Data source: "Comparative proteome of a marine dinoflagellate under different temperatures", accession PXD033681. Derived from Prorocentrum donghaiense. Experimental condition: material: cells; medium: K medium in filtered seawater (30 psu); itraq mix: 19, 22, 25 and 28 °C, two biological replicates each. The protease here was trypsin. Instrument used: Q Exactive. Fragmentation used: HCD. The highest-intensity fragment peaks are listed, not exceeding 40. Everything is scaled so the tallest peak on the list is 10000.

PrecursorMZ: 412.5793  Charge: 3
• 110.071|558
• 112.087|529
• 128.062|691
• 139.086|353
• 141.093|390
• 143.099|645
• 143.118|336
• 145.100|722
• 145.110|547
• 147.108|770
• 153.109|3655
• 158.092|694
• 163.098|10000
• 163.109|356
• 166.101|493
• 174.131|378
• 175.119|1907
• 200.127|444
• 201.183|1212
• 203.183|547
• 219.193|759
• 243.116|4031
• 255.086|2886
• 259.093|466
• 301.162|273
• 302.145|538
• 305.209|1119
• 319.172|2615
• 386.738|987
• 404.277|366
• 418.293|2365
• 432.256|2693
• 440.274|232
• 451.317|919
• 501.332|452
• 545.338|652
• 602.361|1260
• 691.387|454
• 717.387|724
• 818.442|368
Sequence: [+304.2054]-LTN[+0.9840]GLLGSR
Match confidence: firm, 99%
Next best: none found
Error: -2.2 ppm
Bond coverage: 7 of 8
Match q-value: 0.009
Protein: Ubiquitin carboxyl-terminal hydrolase (PCOR1329_LOCUS67104, A0ABN9WK10)
Position in protein: 382-390
Observed mass: 1234.716 Da
Residues whose order the peaks leave open: G7-S8
Identified fragments: 112.087 Imm-R-NH3 | 158.092 y1-NH3 | 175.119 y1 | 301.162 y3-H2O | 302.145 y3-NH3 | 305.209 intact tag | 319.172 y3 | 418.293 b1 | 432.256 y4 | 501.332 b2-H2O | 545.338 y5 | 602.361 y6 | 691.387 b4 | 717.387 y7 | 818.442 y8